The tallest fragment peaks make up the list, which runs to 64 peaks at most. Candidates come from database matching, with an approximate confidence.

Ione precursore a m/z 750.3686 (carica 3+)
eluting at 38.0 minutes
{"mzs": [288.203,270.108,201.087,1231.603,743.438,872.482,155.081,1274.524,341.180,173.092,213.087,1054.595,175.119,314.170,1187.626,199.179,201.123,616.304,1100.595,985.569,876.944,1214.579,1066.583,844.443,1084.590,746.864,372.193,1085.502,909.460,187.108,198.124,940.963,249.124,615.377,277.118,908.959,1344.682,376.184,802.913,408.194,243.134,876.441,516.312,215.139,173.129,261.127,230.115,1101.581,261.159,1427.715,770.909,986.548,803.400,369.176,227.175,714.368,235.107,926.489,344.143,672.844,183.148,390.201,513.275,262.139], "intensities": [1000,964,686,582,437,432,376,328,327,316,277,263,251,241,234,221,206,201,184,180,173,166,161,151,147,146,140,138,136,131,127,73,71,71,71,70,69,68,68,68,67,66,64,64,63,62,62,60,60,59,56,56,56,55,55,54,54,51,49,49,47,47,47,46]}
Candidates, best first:
1. GPDVEFLM(+15.99)IPFRPEQTNDK - near certain, 99%
Modifications: oxidation on M8
Chemical formula: C100H153N25O32S
Precursor mass error: +0.2 ppm
Share of listed intensity explained: 34%
Bond coverage: 9 of 18
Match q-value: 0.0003
Explained peaks: 262.139 (y2); 376.184 (y3); 1231.603 (y10); 616.304 (y10^2); 1344.682 (y11); 672.844 (y11^2); 802.913 (y13^2); 876.441 (y14^2); 940.963 (y15^2); 155.081 (b2); 270.108 (b3); 369.176 (b4); 230.115 (y4-H2O^2); 1214.579 (y10-NH3); 770.909 (y13-CH4SO^2); 844.443 (y14-CH4SO^2); 908.959 (y15-CH4SO^2); 341.180 (a4); 344.143 (internal DVE); 372.193 (internal EFL-H2O); 390.201 (internal EFL); 408.194 (internal FLM(+15.99)); 909.460 (y15-CH4SO^2 iso1)

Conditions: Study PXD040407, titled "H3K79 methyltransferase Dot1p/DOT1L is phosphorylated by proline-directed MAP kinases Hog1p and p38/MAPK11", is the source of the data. The sample was obtained from Saccharomyces cerevisiae. Recorded for this sample: material: purified Dot1p protein (gel band). Proteolysis: trypsin. Measurements were performed with Q Exactive HF as the instrument.